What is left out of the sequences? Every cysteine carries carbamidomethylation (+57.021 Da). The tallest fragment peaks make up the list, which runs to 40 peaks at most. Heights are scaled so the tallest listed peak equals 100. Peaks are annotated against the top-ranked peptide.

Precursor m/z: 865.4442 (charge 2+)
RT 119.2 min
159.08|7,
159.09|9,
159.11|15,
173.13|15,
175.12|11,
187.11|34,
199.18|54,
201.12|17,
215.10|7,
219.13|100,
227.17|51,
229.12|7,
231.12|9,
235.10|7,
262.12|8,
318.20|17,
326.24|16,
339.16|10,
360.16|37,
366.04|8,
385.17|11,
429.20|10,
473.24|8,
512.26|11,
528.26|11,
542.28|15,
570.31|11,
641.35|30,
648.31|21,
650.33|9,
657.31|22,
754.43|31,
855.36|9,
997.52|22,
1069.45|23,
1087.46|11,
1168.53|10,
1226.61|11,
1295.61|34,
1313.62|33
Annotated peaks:
219.13  y2
318.20  y3
227.17  b2
326.24  b3
570.31  b5
641.35  b6
754.43  b7
997.52  b9
1313.62  b12
201.12  y2-H2O
1295.61  b12-H2O
199.18  a2
159.11  internal SV-CO
187.11  internal SV
215.10  internal VD
429.20  internal DEAI
Putative IDs:
1. LIVDEAINEDNSVVSL | 0.99
Modifications: none; Chemical formula: C74H124N18O29; Error: -2.5 ppm; Bond coverage: 9 of 15; Neutral mass: 1728.874 Da; Residues the ladder does not order: D4-E5, N8-E9, D10-S12, S15-L16

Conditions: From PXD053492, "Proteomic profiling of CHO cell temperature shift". This one is from Cricetulus griseus. Sample conditions: strain: CHO-K1 (monoclonal antibody producing); material: cells; medium: SFM-II; treatment: temperature shift to 31 °C. Peptides were produced with trypsin as the protease. Instrument: Orbitrap Eclipse (fragmentation by HCD).